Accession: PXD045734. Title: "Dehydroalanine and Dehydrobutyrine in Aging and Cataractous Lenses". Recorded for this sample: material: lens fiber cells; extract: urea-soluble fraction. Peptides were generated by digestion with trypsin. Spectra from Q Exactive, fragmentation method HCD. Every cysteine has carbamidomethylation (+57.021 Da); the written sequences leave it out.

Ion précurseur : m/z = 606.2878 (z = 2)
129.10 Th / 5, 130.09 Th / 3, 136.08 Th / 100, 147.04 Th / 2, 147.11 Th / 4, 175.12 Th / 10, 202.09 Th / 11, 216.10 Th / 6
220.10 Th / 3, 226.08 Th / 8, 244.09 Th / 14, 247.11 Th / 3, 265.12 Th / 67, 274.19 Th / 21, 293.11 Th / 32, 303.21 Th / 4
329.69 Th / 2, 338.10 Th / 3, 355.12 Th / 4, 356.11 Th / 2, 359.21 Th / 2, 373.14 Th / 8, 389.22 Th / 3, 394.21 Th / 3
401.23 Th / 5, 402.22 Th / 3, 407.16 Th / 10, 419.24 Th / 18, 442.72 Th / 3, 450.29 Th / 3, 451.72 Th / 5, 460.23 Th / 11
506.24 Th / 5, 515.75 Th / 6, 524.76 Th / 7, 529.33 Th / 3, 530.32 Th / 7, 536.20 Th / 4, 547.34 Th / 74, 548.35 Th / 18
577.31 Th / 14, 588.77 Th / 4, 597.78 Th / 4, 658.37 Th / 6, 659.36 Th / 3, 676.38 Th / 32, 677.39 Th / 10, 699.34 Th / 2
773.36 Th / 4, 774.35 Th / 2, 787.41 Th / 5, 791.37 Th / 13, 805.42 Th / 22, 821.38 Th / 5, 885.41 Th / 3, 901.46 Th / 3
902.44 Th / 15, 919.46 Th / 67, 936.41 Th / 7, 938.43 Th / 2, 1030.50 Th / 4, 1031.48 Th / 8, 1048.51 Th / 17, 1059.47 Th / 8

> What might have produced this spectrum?
- YENEQ[+0.9840]PFRK [confident, 99%]

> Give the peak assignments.
  136.08 Y immonium
  547.34 y4
  265.12 a2
  919.46 y7
  676.38 y5
  293.11 b2
  805.42 y6
  1048.51 y8
  902.44 y7-NH3
  244.09 int EN
  460.23 y7++
  407.16 b3
  226.08 int EN-H2O
  373.14 int ENE
  1031.48 y8-NH3
  524.76 y8++
  515.75 y8-H2O++
  216.10 int EN-CO
  451.72 y7-NH3++
  129.10 y1-H2O
  401.23 int PFR
  787.41 y6-H2O
  536.20 b4
  1030.50 y8-H2O
  355.12 int ENE-H2O
  303.21 y2
  597.78 parent-NH3++
  147.11 y1
  901.46 y7-H2O
  450.29 y3
  659.36 y5-NH3
  529.33 y4-H2O
  130.09 y1-NH3
  394.21 y6-H2O++

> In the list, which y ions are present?
y1, y2, y3, y4, y5, y6, y7 and y8.

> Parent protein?
Phakinin (BFSP2, Q13515), residues 192 to 200.

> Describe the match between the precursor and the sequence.
The error is -0.7 ppm, given a calculated m/z of 606.2882.